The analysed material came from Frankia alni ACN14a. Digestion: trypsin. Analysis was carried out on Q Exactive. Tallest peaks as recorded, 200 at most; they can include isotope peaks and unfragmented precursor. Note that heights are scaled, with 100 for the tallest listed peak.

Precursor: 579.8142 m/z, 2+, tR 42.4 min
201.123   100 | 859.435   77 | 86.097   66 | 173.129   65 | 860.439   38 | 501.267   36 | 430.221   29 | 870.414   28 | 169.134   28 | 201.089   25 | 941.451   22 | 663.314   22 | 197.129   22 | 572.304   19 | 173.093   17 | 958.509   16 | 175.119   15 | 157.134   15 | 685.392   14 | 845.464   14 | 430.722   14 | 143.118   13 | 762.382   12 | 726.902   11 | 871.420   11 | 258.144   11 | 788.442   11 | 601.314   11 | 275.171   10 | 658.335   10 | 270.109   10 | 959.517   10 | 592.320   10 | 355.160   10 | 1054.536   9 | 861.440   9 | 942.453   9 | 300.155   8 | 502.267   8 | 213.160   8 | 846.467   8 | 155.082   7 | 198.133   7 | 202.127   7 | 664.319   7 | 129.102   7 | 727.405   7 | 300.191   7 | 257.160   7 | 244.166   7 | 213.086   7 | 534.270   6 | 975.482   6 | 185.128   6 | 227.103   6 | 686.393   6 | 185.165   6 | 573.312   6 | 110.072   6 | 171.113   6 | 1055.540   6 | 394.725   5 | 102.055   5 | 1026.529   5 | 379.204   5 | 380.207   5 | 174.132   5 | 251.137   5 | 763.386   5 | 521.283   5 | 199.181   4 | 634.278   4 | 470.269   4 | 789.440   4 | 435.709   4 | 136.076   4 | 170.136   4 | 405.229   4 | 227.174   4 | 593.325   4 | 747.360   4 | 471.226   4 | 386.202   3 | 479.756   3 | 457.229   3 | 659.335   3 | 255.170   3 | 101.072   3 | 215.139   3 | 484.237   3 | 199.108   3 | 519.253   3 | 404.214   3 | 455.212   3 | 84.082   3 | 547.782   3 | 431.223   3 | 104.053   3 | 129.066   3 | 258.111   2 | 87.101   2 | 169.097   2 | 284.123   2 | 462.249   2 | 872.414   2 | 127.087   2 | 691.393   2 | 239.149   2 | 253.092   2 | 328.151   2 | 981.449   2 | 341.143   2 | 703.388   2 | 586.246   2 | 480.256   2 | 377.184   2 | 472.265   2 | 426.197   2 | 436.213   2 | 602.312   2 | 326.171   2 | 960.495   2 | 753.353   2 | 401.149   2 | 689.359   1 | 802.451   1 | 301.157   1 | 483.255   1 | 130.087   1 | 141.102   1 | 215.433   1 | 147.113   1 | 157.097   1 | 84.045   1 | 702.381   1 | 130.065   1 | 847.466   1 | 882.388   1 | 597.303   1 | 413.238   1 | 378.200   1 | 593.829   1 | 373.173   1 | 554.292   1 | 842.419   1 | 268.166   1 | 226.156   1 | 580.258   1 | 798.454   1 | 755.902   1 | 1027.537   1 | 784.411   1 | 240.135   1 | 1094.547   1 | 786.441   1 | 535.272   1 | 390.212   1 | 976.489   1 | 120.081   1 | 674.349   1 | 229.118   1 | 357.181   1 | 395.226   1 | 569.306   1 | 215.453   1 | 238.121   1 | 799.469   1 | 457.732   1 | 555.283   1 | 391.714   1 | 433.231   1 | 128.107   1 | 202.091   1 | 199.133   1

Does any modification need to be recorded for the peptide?
None.

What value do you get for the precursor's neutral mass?
The expression (m/z − 1.00728) × 2 evaluates to 1157.614 Da.

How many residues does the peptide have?
It has 10 residues.

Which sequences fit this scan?
TVVPVEEMVR (99%)

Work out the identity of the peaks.
y1 (175.119); y3 (405.229); y4 (534.270); y5 (663.314); y6 (762.382); y7 (859.435); y7++ (430.221); y8 (958.509); y8++ (479.756); b2 (201.123); b3 (300.191); y2-NH3 (257.160); a2 (173.129); int. PVE (326.171); int. PVEE (455.212); imm(E-H2O) (84.045); imm(E) (102.055); imm(M) (104.053); a2 isotope (174.132); b2 isotope (202.127); y7++ isotope (430.722); y7++ 2nd isotope (431.223); y8++ isotope (480.256); y4 isotope (535.272); y5 isotope (664.319); y6 isotope (763.386); y7 isotope (860.439); y7 2nd isotope (861.440); y8 isotope (959.517)
Another precursor seems to contribute: AIDLIDEAGSR/2 at m/z 580.30, with b2 (185.128); b3 (300.155); y4 (390.212); b4 (413.238); y5 (519.253); y6 (634.278); y7 (747.360); y9 (975.482)